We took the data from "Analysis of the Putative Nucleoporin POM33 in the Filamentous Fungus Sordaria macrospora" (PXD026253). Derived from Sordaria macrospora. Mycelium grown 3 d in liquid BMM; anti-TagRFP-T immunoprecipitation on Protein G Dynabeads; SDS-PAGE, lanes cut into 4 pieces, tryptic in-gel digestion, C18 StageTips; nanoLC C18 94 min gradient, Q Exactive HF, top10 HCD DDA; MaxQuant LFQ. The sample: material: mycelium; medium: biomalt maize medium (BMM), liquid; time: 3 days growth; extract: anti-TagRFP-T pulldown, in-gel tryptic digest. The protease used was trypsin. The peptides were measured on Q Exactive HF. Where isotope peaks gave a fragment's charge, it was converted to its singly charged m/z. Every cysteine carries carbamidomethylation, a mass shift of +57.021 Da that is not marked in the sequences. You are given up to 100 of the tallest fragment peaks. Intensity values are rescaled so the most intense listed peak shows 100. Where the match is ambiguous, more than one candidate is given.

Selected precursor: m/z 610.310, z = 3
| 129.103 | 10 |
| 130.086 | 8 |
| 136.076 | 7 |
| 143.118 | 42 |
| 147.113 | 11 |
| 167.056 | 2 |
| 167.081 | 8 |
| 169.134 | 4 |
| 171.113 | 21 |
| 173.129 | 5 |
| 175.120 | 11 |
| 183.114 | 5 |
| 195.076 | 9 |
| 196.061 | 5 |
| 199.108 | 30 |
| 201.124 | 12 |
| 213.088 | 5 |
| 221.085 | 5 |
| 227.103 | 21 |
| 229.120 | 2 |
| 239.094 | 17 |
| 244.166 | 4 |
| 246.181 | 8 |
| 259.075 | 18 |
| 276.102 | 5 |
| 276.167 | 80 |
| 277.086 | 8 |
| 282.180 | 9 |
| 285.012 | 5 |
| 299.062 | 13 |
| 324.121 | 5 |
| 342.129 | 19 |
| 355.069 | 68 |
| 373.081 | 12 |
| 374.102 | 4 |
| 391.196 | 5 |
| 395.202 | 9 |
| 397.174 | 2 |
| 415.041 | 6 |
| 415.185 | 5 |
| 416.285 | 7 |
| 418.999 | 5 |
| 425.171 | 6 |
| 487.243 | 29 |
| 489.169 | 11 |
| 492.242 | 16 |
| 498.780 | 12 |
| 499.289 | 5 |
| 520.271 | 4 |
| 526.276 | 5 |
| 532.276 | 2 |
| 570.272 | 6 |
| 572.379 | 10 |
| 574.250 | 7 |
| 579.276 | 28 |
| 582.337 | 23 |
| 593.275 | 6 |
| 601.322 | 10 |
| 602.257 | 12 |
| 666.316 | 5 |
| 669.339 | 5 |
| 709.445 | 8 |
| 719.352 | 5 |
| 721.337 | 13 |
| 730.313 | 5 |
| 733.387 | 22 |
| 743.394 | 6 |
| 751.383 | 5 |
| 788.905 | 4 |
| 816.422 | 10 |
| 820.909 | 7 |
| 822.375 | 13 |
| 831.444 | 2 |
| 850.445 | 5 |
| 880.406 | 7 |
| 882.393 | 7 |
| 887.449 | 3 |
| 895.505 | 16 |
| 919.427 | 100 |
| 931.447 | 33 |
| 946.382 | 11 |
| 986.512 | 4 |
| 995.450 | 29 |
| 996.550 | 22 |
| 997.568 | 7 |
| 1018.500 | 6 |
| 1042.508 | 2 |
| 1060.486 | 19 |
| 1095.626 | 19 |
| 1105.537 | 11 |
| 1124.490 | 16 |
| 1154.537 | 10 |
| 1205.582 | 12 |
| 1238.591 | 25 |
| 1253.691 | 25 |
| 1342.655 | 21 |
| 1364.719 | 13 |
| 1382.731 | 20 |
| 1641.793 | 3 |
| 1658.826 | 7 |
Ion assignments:
147.113 → y1 +K
246.181 → y2 +V
416.285 → y4 +GL
572.379 → y6 +GV
709.445 → y7 +H
895.505 → y9 +GE
996.550 → y10 +T
498.780 → y10²⁺
1095.626 → y11 +V
1253.691 → y13 +GT
1382.731 → y14 +E
1658.826 → y16 +EM(+15.99)
171.113 → b2 +AV
129.103 → y1-H2O
130.086 → y1-NH3
1364.719 → y14-H2O
1641.793 → y16-NH3
820.909 → y16-H2O²⁺
143.118 → a2
Peptide call: AVEM(+15.99)EGTVTGEHGVGLVK, 99%
Modified residues: oxidation on M4
Formula: C77H129N21O28S
Calculated mass: 1827.9037 Da
Matched intensity: 21%
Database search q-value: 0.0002
Protein: D-lactate dehydrogenase (cytochrome) (SMACR_00187, A0A8S9A489)
Residues: 530-547
Taxon: Sordaria macrospora
Neutral mass: 1827.908 Da